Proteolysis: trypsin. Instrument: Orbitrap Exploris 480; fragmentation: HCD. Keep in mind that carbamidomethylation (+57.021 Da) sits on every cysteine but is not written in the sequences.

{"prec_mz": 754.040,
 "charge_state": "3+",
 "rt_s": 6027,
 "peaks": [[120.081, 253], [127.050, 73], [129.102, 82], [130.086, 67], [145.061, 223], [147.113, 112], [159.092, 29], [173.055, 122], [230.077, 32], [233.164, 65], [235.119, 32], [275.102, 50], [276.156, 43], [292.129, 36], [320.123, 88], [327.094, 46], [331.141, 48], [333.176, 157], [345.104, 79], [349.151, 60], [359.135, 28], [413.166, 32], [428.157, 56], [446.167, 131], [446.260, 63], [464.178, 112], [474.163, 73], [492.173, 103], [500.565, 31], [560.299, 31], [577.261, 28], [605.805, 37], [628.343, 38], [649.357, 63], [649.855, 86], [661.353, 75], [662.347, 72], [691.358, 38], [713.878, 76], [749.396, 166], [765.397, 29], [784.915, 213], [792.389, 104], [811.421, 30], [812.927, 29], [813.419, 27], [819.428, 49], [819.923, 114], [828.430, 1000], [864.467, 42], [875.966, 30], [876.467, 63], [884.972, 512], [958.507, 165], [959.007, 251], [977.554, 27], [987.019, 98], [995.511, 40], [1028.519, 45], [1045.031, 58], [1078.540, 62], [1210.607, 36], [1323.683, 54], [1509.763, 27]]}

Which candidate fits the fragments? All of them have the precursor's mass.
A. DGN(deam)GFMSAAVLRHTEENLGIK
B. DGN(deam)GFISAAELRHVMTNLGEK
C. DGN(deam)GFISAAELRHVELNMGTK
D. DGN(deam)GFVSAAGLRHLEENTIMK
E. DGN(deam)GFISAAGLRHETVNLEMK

It is B, DGN(deam)GFISAAELRHVMTNLGEK.

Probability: 0.98
Peak identities: imm(F) at 120.081; y1-18 at 129.102; y1-17 at 130.086; a2 at 145.061; y1 at 147.113; b2 at 173.055; int GN(deam)G at 230.077; y2 at 276.156; int N(deam)GF at 320.123; b4-18 at 327.094; y3 at 333.176; b4 at 345.104; y4 at 446.260; a5 at 464.178; b5-18 at 474.163; b5 at 492.173; y5 at 560.299; y11^2 at 649.357; y11^2 iso1 at 649.855; y6 at 661.353; y12^2 at 713.878; y13^2 at 749.396; y14^2 at 784.915; y7 at 792.389; y15-18^2 at 819.428; y15-17^2 at 819.923; y15^2 at 828.430; y16-18^2 at 875.966; y16-17^2 at 876.467; y16^2 at 884.972; y17^2 at 958.507; y17^2 iso1 at 959.007; y18^2 at 987.019; y9 at 1028.519